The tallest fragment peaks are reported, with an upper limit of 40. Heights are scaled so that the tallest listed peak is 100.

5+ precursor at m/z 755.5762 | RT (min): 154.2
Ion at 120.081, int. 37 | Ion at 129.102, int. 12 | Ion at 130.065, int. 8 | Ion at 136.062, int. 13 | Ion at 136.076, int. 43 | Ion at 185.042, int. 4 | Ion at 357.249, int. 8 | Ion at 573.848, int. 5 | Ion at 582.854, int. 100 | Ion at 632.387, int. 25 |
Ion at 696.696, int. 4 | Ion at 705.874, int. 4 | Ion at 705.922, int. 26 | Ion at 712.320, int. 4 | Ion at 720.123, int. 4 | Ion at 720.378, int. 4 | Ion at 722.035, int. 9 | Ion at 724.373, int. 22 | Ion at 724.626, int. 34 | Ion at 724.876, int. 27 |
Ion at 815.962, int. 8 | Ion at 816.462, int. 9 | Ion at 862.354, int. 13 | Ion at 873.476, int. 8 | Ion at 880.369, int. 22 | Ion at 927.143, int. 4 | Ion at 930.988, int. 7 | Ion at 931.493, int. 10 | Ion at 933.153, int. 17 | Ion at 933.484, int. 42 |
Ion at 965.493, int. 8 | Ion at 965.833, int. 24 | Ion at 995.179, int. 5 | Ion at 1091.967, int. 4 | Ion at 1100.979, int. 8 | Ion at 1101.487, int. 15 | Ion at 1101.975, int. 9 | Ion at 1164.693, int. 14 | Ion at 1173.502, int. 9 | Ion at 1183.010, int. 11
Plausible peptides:
  EKEN[Deamidated]GFSSPPQIKDEPEDDGYFVPPKEDIKPLK	90%
Modifications: deamidation on N4
Formula: C170H257N39O58
Calculated mass: 3772.8360 Da
Explained intensity: 74%
Backbone bonds with an ion: 10 of 32
Taxon: Homo sapiens
Measured neutral mass: 3772.845 Da
Labelled peaks:
m/z 582.854: y10++
m/z 136.076: Y immonium
m/z 933.484: y24+++ M+1
m/z 120.081: F immonium
m/z 705.922: y12++
m/z 632.387: y11++
m/z 965.833: y25+++ M+1
m/z 880.369: b8
m/z 933.153: y24+++
m/z 1101.487: b20++ M+1
m/z 1164.693: y10
m/z 862.354: b8-H2O
m/z 129.102: y1-H2O
m/z 931.493: y16++ M+1
m/z 816.462: y14++ M+1
m/z 1173.502: b21-H2O++
m/z 873.476: y15++
m/z 815.962: y14++
m/z 357.249: y3
m/z 1100.979: b20++
m/z 965.493: y25+++
m/z 930.988: y16++
m/z 573.848: y10-H2O++
m/z 1091.967: b20-H2O++

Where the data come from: Sample: Homo sapiens. The sample: material: cells; strain: 143B.TK- and its rho0 derivative (mixed); method: SILAC labelling, Q Exactive; silac mix: rho0 cells versus parental 143B.TK- cells; extract: TiO2 phosphopeptide enrichment. The protease used was trypsin. Ion dissociation was performed by HCD.